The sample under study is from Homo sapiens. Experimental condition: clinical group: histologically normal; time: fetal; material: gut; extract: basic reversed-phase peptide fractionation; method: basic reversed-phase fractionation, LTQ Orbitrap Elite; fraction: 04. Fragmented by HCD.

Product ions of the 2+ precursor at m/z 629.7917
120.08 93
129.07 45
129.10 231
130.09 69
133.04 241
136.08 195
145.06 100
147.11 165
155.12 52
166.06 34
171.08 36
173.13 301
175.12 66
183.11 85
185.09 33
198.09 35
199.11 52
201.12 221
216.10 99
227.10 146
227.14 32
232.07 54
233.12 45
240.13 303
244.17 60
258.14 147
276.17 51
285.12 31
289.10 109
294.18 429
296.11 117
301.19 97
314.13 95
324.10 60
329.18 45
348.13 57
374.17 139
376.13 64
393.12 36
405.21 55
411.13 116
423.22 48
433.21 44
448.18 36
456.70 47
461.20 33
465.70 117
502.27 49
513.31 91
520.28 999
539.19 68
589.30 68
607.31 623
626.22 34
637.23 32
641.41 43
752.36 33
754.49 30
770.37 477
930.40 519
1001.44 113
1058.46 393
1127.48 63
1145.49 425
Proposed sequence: LSGAC(+57.02)YSPEFK
Confidence: 0.99
Modifications: carbamidomethylation on C5
Species: Homo sapiens
Measured neutral mass: 1257.569 Da
Order not shown by the fragments: none
Identified fragments: 120.08 = imm. F, 129.07 = internal GA, 129.10 = y1-18, 130.09 = y1-17, 133.04 = imm. C(cam), 136.08 = imm. Y, 145.06 = internal SG, 147.11 = y1, 173.13 = a2, 183.11 = b2-18, 185.09 = internal SP, 198.09 = internal SGA-18, 199.11 = internal PE-28, 201.12 = b2, 216.10 = internal SGA, 227.10 = internal PE, 232.07 = internal AC(+57.02), 240.13 = b3-18, 258.14 = b3, 276.17 = y2-18, 289.10 = internal GAC(+57.02), 294.18 = y2, 296.11 = internal C(+57.02)Y-28, 301.19 = a4, 314.13 = internal SPE, 324.10 = internal C(+57.02)Y, 329.18 = b4, 374.17 = internal PEF, 376.13 = internal SGAC(+57.02), 393.12 = internal C(+57.02)YS-18, 405.21 = y3-18, 411.13 = internal C(+57.02)YS, 423.22 = y3, 456.70 = y7-18^2, 461.20 = internal SPEF, 465.70 = y7^2, 502.27 = y4-18, 520.28 = y4, 589.30 = y5-18, 607.31 = y5, 752.36 = y6-18, 770.37 = y6, 930.40 = y7, 1001.44 = y8, 1058.46 = y9, 1127.48 = y10-18, 1145.49 = y10